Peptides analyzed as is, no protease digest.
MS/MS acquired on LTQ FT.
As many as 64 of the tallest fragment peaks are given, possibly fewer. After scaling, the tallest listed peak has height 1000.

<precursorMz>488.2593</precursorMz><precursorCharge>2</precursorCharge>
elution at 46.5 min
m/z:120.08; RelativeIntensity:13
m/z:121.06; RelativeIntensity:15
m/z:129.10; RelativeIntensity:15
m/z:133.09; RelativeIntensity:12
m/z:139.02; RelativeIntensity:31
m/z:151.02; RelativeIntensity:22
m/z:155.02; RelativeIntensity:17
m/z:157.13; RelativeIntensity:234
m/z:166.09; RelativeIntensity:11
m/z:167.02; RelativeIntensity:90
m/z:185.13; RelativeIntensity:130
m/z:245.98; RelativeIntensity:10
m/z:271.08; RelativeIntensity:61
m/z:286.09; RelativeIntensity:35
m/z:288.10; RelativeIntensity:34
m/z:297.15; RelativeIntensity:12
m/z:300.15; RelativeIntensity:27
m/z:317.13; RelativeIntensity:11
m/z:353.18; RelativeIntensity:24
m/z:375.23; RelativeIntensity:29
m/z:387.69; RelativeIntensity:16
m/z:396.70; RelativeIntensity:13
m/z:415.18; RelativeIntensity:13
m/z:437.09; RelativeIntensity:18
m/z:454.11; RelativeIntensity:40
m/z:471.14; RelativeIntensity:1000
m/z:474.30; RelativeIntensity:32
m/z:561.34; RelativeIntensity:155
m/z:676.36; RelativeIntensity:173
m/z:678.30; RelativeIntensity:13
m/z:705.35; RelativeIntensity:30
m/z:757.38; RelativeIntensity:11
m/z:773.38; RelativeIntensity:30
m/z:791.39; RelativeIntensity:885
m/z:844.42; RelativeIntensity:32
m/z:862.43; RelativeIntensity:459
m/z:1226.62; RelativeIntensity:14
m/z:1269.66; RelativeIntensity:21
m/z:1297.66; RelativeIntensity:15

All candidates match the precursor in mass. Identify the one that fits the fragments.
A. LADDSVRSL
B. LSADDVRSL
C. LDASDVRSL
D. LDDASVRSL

Option A: LADDSVRSL. The b and y ions that match come to 11 for A, 5 for B, 7 for C and 7 for D.

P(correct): 0.99
Fragment ions: y(3) at 375.23, y(4) at 474.30, y(5) at 561.34, y(6) at 676.36, y(7) at 791.39, y(8) at 862.43, b(2) at 185.13, b(3) at 300.15, b(4) at 415.18, b(7) at 757.38, b(8) at 844.42, y(7)-H2O at 773.38, a(2) at 157.13